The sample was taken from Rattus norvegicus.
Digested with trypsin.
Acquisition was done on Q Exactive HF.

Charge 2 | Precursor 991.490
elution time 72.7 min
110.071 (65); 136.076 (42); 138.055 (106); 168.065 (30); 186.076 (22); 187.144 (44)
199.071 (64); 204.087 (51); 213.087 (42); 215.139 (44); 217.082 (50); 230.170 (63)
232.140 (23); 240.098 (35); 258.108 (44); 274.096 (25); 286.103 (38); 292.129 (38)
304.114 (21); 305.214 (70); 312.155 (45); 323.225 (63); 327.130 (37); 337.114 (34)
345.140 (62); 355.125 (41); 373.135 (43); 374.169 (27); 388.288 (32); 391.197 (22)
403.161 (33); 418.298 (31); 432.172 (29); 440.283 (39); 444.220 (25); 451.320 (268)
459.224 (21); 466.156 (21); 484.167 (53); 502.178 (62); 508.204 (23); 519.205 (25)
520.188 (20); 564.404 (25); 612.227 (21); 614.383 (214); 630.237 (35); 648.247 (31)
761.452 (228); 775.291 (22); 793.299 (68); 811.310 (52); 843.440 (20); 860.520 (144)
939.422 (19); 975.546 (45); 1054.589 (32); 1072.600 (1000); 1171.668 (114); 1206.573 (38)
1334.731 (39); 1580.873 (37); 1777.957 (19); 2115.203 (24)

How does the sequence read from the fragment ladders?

Precursor m/z = 991.490, charge = 2+, neutral mass = 1980.965 Da.

y series, C-terminal end first, starting from the mass of water plus a proton (19.018):
y1 451.320: +432.302 = K(+304.21)
y2 614.383: +163.063 = Y
y3 761.452: +147.069 = F
y4 860.520: +99.068 = V
y5 975.546: +115.026 = D
y6 1072.600: +97.054 = P
y7 1171.668: +99.068 = V
y8 1334.731: +163.063 = Y
MH+ exceeds the last y ion by 647.24, corresponding to a gap, left open

b ladder, read from the N-terminal end, beginning with a proton (1.007):
b2 217.082: +216.075 = a gap that could be D + T, or E + S
b3 304.114: +87.032 = S
b5 520.188: +216.074 = a gap that could be D + T, or E + S
b6 648.247: +128.059 = Q
b7 811.310: +163.063 = Y

Together the steps give <gap 216.075>S<gap 216.074>QYVPDVFYK(tmtpro), with each open stretch written as its mass.

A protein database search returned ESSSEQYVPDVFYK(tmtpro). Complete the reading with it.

216.075 = ES (calculated 216.075)
216.074 = SE (calculated 216.075)
Whole peptide: calculated 1980.964 Da, measured 1980.965.

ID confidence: 99%
Fragment assignments:
Y immonium 136.076
b2-H2O 199.071
internal PD 213.087
b2 217.082
internal EQ-H2O 240.098
internal EQ 258.108
b3-H2O 286.103
internal QY 292.129
b3 304.114
intact tag 305.214
internal VPD 312.155
internal SEQ-H2O 327.130
internal SEQ 345.140
b4-H2O 373.135
internal QYV 391.197
internal SSEQ 432.172
y1 451.320
internal PDVF 459.224
b5-H2O 502.178
internal SEQY 508.204
b5 520.188
y2 614.383
b6-H2O 630.237
b6 648.247
y3 761.452
b7-H2O 793.299
b7 811.310
y4 860.520
y5 975.546
y6-H2O 1054.589
y6 1072.600
y7 1171.668
y8 1334.731